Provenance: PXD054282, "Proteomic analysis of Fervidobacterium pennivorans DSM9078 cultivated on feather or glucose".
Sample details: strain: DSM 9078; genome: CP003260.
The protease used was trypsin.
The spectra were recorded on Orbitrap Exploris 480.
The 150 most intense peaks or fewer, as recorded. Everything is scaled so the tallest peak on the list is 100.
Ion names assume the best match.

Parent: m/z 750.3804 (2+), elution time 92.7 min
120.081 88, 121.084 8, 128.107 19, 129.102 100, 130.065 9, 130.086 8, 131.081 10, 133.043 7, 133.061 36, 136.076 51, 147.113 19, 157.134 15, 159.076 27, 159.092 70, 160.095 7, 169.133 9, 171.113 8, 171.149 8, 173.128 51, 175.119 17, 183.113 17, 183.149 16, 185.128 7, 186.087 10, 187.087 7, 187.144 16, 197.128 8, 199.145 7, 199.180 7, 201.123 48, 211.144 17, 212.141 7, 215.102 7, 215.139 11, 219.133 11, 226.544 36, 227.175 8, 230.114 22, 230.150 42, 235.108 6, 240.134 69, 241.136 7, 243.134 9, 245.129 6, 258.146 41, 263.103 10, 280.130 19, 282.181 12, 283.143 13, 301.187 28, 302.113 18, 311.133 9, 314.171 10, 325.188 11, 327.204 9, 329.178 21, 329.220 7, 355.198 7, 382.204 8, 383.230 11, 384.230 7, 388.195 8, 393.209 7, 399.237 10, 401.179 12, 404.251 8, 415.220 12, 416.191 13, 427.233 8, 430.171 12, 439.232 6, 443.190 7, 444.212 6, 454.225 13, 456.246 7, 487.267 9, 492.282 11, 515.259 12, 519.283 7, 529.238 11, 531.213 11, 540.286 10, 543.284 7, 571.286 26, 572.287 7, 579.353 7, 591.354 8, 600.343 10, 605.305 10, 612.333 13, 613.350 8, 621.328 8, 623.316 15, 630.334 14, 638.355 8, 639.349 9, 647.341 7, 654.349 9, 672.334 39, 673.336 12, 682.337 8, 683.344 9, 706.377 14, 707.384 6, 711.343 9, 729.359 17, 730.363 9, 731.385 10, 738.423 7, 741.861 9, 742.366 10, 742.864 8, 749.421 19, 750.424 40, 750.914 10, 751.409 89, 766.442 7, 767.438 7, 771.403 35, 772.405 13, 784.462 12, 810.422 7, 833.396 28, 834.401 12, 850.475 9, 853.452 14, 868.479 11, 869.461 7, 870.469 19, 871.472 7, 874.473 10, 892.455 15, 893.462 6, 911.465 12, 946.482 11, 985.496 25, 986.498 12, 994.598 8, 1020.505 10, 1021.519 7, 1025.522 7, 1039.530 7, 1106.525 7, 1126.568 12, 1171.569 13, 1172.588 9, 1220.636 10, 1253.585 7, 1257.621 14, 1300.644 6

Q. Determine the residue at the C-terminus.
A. N, that is, asparagine.

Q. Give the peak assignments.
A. y1 133.061, y2 280.130, y3 443.190, y4 571.286, y5 672.334, y6 771.403, y7 870.469, y8 985.496, y9 1171.569, b2 201.123, b3 258.146, b4 329.178, b5 515.259, b7 729.359, b11 1220.636, y2-NH3 263.103, y7-NH3 853.452, y7-NH3 2+ 427.233, b2-H2O 183.113, b3-H2O 240.134, b7-H2O 711.343, b8-H2O 810.422, b9-H2O 911.465, a2 173.128, a3 230.150, a4 301.187, a5 487.267, precursor-NH3 2+ 741.861, int(TG-CO) 131.081, int(TG) 159.076, int(VV-CO) 171.149, int(VV) 199.145, int(DV) 215.102, int(TGA) 230.114, int(WD) 302.113, int(DVV) 314.171, int(VTK) 329.220, int(WDV) 401.179, int(DVVT) 415.220, int(TGAW) 416.191, int(GAWD) 430.171, int(KYF) 439.232, int(VTKY) 492.282, Imm-F 120.081, Imm-Y 136.076, Imm-W 159.092, Imm-F isotope 121.084, Imm-W isotope 160.095, b3-H2O isotope 241.136, y4 isotope 572.287, y5 isotope 673.336, b7 isotope 730.363, precursor-NH3 2+ isotope 742.366, precursor-NH3 2+ 2nd isotope 742.864, y6 isotope 772.405, y7 isotope 871.472, y8 isotope 986.498

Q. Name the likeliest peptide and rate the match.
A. VTGAWDVVTKYFN, secure

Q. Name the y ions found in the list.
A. y1, y2, y3, y4, y5, y6, y7, y8 and y9.

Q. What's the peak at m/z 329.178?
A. Peak at m/z 329.178, assigned b4: the first 4 residues (VTGA), charge 1+.

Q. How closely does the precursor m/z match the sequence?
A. Compared with the calculated m/z (750.3801), the error amounts to +0.4 ppm.

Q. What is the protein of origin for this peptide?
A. Alcohol dehydrogenase, class IV (Ferpe_1767, H9UE77), residues 56 to 68.